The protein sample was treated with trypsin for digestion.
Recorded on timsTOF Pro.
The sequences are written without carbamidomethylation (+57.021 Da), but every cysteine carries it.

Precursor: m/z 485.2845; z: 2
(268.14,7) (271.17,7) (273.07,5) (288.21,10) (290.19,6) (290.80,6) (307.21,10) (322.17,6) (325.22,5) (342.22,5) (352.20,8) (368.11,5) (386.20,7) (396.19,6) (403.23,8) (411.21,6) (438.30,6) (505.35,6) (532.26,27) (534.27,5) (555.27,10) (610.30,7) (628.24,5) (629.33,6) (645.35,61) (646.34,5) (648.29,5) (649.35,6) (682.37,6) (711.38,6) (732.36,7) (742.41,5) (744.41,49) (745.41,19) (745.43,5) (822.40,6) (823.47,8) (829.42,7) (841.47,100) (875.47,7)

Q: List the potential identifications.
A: KPVLEDLR, probability 99%

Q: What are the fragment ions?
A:
ion	m/z
y2	288.21
y3	403.23
y4	532.26
y5	645.35
y6	744.41
y7	841.47
b3	325.22
b4	438.30
b6	682.37
y2-NH3	271.17
y3-NH3	386.20
y7-H2O	823.47
b3-H2O	307.21

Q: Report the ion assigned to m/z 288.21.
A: The identity of the m/z 288.21 peak is y2: the last 2 residues (LR), charge 1+.

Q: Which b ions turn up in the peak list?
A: b3, b4 and b6.